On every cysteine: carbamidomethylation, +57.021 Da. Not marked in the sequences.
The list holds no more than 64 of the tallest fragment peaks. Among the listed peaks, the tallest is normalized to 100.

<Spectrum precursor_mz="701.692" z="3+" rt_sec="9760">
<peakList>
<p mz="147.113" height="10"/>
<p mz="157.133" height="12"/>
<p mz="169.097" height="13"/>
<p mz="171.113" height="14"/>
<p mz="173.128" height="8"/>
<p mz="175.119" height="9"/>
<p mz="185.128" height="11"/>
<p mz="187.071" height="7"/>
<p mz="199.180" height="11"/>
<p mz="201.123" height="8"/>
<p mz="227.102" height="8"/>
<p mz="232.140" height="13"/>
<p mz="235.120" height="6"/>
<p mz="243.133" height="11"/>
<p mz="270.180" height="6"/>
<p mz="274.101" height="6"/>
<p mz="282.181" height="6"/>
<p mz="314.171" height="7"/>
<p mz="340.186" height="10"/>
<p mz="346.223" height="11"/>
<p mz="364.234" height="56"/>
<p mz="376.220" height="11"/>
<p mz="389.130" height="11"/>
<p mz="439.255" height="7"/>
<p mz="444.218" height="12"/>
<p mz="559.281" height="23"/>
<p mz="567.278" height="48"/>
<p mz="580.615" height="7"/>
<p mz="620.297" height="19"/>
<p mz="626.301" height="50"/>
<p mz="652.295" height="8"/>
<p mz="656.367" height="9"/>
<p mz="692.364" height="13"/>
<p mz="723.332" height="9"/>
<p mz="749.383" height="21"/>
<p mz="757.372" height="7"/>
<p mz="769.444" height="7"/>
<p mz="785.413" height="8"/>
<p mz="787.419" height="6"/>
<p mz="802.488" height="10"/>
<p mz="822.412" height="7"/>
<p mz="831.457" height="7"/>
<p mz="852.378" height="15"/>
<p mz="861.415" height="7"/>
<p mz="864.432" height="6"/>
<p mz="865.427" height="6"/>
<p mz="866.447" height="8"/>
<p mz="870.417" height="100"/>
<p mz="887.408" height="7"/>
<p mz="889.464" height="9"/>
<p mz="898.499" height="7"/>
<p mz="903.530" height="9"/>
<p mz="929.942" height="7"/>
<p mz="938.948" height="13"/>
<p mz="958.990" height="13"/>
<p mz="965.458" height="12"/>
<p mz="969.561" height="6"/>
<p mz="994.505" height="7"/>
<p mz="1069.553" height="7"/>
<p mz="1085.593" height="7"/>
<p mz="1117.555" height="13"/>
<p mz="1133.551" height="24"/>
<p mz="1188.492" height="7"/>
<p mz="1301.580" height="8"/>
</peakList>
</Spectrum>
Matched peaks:
mz,ion
147.113,y_1
199.180,a_2
340.186,PEL internal
346.223,b_3-H2O
364.234,b_3
376.220,y_3
439.255,PELV internal
580.615,y_16+++
626.301,y_17+++
757.372,y_14++
802.488,b_7
861.415,y_16-H2O++
864.432,b_16++
865.427,y_8
870.417,y_16++
929.942,y_17-H2O++
938.948,y_17++
1188.492,y_11
1301.580,y_12
Putative peptide: LLHPELVIDDASSLSDTQK plus a sodium ion in place of a proton (+21.982 Da), site not determined
Match confidence: 40%

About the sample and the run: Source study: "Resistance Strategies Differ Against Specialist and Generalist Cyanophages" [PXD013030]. Sample conditions: organism: Synechococcus; treatment: uninfected. Protein digestion was performed with trypsin. Spectra were acquired by HCD fragmentation; the instrument was Q Exactive.